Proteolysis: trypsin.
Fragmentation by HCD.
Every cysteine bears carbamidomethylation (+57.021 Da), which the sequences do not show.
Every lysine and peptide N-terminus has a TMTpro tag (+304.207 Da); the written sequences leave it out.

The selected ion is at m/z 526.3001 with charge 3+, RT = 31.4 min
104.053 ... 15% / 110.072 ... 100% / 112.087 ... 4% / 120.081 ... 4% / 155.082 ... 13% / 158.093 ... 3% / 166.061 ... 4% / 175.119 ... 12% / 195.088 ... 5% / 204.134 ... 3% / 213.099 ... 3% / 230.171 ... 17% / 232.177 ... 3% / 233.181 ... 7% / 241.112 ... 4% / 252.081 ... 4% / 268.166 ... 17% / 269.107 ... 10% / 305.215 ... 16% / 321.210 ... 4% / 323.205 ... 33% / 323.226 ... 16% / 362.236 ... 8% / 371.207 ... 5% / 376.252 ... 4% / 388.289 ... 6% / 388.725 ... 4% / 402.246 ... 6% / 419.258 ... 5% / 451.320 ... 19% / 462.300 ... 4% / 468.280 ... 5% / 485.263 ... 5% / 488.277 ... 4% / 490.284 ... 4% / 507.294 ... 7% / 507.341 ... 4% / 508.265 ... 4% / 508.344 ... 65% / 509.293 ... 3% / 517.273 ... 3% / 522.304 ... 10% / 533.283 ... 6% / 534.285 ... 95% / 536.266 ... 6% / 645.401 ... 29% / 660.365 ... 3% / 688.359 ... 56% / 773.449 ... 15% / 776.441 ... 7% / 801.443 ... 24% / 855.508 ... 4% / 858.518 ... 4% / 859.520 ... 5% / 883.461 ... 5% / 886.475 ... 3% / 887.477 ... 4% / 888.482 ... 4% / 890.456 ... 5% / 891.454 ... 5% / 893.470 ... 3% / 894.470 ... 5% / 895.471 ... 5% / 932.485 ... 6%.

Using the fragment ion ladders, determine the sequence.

The neutral mass of the precursor (m/z 526.3001, 3+) is 1575.878 Da.

y ions read from the C-terminal end; the starting point is water plus a proton (19.018):
y1 451.320: +432.302 = K(+304.21)
y2 508.344: +57.024 = G
y3 645.401: +137.057 = H
y4 776.441: +131.040 = M
Delta mass, final y ion to intact peptide (MH+): 800.44 = an unassigned stretch

Start at 1.007 (a proton) and follow the b series from the N-terminus:
b1 362.236: +361.229 = G with the terminal +304.21
b2 419.258: +57.022 = G
b3 534.285: +115.027 = D
b5 688.359: +154.074 = a mass that would fit G + P
b6 801.443: +113.084 = L/I
b7 932.485: +131.042 = M
From the last b ion to the whole peptide (MH+, less water): 626.39 = an unassigned stretch

The steps fix GGD[154.074 Da]LMHGK, where a mass stands for residues that they leave open. L stands for leucine or isoleucine, which have the same mass.

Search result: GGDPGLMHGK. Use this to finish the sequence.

PG weighs 154.074, for the gap of 154.074.
The whole peptide comes to 1575.869 Da, against 1575.878 measured.

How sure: 99%
Labelled peaks: immonium M = 104.053 | immonium H = 110.072 | int PG = 155.082 | int HG = 195.088 | int MH-CO = 241.112 | int PGL = 268.166 | int MH = 269.107 | cleaved tag = 305.215 | y3++ = 323.205 | b1 = 362.236 | y4++ = 388.725 | b2 = 419.258 | y1 = 451.320 | y2 = 508.344 | y7++ = 522.304 | b3 = 534.285 | int PGLMH = 536.266 | y3 = 645.401 | a5 = 660.365 | b5 = 688.359 | a6 = 773.449 | y4 = 776.441 | b6 = 801.443 | b7 = 932.485